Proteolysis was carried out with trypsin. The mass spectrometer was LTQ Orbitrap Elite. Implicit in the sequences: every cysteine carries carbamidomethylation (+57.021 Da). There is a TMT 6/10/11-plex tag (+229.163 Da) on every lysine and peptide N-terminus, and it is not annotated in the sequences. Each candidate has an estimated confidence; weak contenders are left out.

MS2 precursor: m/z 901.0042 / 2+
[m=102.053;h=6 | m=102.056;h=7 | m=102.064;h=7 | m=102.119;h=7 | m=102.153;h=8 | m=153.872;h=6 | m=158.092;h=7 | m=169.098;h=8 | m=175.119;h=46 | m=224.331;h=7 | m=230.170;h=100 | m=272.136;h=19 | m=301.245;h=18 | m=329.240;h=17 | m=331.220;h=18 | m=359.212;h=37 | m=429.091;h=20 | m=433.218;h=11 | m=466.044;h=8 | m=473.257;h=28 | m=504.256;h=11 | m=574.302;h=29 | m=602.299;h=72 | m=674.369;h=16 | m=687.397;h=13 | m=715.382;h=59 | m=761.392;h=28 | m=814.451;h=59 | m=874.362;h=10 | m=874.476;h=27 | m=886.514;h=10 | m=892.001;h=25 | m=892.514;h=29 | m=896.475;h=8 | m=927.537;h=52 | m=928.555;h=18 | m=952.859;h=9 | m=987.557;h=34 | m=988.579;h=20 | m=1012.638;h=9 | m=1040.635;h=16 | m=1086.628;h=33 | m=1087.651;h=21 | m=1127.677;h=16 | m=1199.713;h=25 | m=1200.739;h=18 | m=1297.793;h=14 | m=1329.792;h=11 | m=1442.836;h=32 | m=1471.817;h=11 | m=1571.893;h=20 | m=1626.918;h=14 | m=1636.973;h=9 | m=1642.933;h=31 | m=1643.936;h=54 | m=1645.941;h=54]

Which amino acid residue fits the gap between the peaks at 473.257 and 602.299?
The spacing of 129.042 matches glutamate (E), whose residue mass is 129.043.

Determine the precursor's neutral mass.
1799.994 Da, found by subtracting 1.00728 from the m/z and multiplying the difference by 2.

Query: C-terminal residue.
R = arginine.

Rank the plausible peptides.
  ENEIVLLSGLASGNR (very high, 99%)

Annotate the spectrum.
102.056  E immonium
158.092  y1-NH3
175.119  y1
230.170  tag ion
272.136  y2-NH3
331.220  a1
359.212  b1
433.218  y4
473.257  b2
504.256  y5
574.302  a3
602.299  b3
715.382  b4
761.392  y8
814.451  b5
874.476  y9
892.001  p-H2O++
927.537  b6
987.557  y10
1086.628  y11
1199.713  y12

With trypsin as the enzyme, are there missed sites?
No missed sites.

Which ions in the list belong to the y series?
y1, y4, y5, y8, y9, y10, y11 and y12.

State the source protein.
A-kinase anchor protein SPHKAP (Sphkap, P0C6C0), residues 123 to 137.